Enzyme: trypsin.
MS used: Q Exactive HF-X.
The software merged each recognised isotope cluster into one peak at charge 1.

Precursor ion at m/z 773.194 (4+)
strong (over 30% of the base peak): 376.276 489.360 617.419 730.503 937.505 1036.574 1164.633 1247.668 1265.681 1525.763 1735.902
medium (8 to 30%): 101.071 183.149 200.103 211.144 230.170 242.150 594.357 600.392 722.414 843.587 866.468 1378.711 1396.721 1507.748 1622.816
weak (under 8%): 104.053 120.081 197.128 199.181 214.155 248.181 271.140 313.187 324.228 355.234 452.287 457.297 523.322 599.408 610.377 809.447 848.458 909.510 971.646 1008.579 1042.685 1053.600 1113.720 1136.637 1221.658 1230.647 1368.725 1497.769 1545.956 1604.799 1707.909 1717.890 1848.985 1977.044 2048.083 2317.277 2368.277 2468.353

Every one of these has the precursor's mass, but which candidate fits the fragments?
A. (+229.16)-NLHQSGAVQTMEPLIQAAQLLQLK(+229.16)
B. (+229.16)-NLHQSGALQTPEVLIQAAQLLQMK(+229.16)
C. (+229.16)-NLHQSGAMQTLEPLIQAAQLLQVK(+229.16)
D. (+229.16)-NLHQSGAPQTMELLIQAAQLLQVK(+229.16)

(+229.16)-NLHQSGAVQTMEPLIQAAQLLQLK(+229.16), listed as A. b and y ions that find a matching peak: 24 for A, 7 for B, 7 for C and 7 for D.

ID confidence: 0.99
Interpreted peaks: 101.071 = imm Q | 104.053 = imm M | 183.149 = PL-CO internal | 200.103 = QA internal | 211.144 = PL internal | 214.155 = IQ-CO internal | 230.170 = intact tag | 242.150 = IQ internal | 271.140 = QAA internal | 313.187 = IQA internal | 324.228 = PLI internal | 355.234 = LIQ internal | 376.276 = y1 | 452.287 = PLIQ internal | 457.297 = b2 | 489.360 = y2 | 523.322 = PLIQA internal | 594.357 = b3 | 599.408 = y3-H2O | 600.392 = y3-NH3 | 617.419 = y3 | 722.414 = b4 | 730.503 = y4 | 809.447 = b5 | 843.587 = y5 | 848.458 = b6-H2O | 866.468 = b6 | 909.510 = a7 | 937.505 = b7 | 971.646 = y6 | 1008.579 = a8 | 1036.574 = b8 | 1042.685 = y7 | 1113.720 = y8 | 1136.637 = a9 | 1164.633 = b9 | 1247.668 = b10-H2O | 1265.681 = b10 | 1368.725 = a11 | 1378.711 = b11-H2O | 1396.721 = b11 | 1497.769 = a12 | 1507.748 = b12-H2O | 1525.763 = b12 | 1604.799 = b13-H2O | 1622.816 = b13 | 1707.909 = a14 | 1717.890 = b14-H2O | 1735.902 = b14 | 1848.985 = b15 | 1977.044 = b16 | 2048.083 = b17